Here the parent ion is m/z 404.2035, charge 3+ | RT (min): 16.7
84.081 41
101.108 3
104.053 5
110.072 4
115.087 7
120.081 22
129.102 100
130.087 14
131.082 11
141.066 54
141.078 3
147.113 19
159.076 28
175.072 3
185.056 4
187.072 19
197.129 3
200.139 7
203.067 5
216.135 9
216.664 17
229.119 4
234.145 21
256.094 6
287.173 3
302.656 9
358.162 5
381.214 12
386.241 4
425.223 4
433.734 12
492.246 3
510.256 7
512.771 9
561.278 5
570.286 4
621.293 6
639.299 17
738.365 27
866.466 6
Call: ADSAKVEEFSK, near certain, 99%
Modifications: none; Formula: C52H83N13O20; Calculated monoisotopic mass: 1209.5877 Da; Error: +0.8 ppm; Bond coverage: 9 of 10; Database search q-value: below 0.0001; Protein: Phosphoglycerate kinase (EmuJ_001043100, A0A068YDR2); Location: 140-150; Species: Echinococcus multilocularis; Order not fixed by the main ion series: S3-A4
Annotation:
y1+ +K 147.113
y2+ +S 234.145
y3+ +F 381.214
y4+ +E 510.256
y5+ +E 639.299
y6+ +V 738.365
y7+ +K 866.466
y7++ 433.734
y9++ +SA 512.771
y10++ +D 570.286
b2+ +AD 187.072
y1-H2O+ 129.102
y1-NH3+ 130.087
y2-H2O+ 216.135
y4-H2O+ 492.246
y5-H2O+ 621.293
y7-NH3++ 425.223
y10-H2O++ 561.278
b3-H2O+ 256.094
a2+ 159.076
int DS-CO 175.072
int DS-H2O 185.056
int AK 200.139
int DS 203.067
int VE 229.119
int SAK 287.173
int VEE 358.162
int SAKV 386.241
imm. K-NH3 84.081
imm. K 101.108
imm. F 120.081

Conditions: The analysed material came from Echinococcus multilocularis. The sample: material: metacestode vesicle tissue; method: nanoLC C18, Q Exactive, data-dependent label-free. Enzyme: trypsin. Precursor fragmentation: HCD.